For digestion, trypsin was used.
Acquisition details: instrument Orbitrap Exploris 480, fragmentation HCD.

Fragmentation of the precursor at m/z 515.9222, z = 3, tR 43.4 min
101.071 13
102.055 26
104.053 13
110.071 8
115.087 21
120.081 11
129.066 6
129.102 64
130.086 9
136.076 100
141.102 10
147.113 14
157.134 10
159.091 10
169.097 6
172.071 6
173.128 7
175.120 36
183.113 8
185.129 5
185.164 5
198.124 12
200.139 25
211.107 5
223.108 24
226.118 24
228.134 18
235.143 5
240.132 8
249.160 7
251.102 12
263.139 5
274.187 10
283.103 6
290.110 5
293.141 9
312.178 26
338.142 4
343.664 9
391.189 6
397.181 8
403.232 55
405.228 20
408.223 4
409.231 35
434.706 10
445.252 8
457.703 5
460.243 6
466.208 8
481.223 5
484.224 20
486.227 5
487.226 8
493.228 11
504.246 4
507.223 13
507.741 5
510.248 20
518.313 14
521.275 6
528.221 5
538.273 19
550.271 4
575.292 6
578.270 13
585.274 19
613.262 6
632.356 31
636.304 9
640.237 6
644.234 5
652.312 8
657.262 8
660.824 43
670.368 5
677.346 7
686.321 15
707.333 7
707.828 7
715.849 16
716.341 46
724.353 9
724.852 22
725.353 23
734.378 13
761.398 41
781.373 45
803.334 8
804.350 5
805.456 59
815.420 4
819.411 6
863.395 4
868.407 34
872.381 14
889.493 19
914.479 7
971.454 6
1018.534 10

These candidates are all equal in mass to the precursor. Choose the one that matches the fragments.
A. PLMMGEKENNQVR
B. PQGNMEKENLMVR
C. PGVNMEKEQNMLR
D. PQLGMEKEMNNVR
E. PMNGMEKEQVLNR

PQGNMEKENLMVR, option B. Matched ions (b and y): 4 for A, 18 for B, 3 for C, 7 for D and 3 for E.

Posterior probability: 99%
Peak labels: [(716.34, "y12-NH3 2+"), (660.82, "y11 2+"), (761.40, "y6"), (175.12, "y1"), (632.36, "y5"), (102.06, "immonium E"), (226.12, "b2"), (725.35, "y12 2+ isotope"), (724.85, "y12 2+"), (510.25, "precursor-NH3 3+"), (405.23, "y3"), (889.49, "y7"), (715.85, "y12-H2O 2+"), (686.32, "b12 2+"), (518.31, "y4"), (104.05, "immonium M"), (101.07, "immonium Q"), (198.12, "a2"), (274.19, "y2"), (1018.53, "y8"), (657.26, "b6"), (397.18, "b4"), (445.25, "y7 2+"), (652.31, "y11-NH3 2+"), (575.29, "y9 2+"), (640.24, "b6-NH3"), (457.70, "b8 2+"), (528.22, "b5")]